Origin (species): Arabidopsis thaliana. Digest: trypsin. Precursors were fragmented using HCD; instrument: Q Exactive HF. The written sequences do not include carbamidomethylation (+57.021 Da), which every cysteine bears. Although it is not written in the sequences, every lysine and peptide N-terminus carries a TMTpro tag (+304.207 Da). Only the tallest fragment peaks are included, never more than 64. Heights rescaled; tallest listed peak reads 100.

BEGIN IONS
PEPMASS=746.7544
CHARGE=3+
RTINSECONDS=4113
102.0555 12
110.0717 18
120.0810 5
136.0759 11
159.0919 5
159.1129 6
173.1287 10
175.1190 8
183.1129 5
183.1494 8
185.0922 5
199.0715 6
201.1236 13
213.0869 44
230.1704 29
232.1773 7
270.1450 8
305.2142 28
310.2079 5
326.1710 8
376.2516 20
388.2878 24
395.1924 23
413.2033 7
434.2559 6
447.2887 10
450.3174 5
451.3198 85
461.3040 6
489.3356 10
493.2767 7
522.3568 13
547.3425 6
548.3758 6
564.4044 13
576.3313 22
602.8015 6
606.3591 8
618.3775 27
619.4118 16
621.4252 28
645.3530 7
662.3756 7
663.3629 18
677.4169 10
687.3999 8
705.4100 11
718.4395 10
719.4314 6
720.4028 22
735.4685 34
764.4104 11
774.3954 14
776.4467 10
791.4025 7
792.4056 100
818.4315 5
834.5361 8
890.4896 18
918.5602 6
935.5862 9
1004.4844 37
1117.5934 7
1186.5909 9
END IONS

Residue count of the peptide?
Length: 16 residues.

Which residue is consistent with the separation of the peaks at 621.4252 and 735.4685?
The spacing of 114.0433 matches asparagine (N), whose residue mass is 114.0429.

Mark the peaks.
- 451.3198: y1 +K
- 564.4044: y2 +L
- 621.4252: y3 +G
- 735.4685: y4 +N
- 834.5361: y5 +V
- 935.5862: y6 +T
- 376.2516: b1 +A
- 447.2887: b2 +A
- 576.3313: b3 +E
- 663.3629: b4 +S
- 792.4056: b5 +E
- 1004.4844: b7 +PD
- 718.4395: y4-NH3
- 918.5602: y6-NH3
- 645.3530: b4-H2O
- 774.3954: b5-H2O
- 1186.5909: b9-H2O
- 764.4104: a5
- 173.1287: int. LS-CO
- 183.1129: int. LS-H2O
- 185.0922: int. PD-CO
- 201.1236: int. LS
- 213.0869: int. PD
- 326.1710: int. PDL
- 413.2033: int. PDLS
- 102.0555: E immonium
- 305.2142: tag ion

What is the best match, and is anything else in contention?
AAESEPDLSVTVNGLK
Probability: 0.99

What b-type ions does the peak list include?
b1, b2, b3, b4, b5 and b7.

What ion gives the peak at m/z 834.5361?
m/z 834.5361 corresponds to y5, i.e. the last 5 residues (VNGLK), charge 1+.

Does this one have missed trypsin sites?
Zero.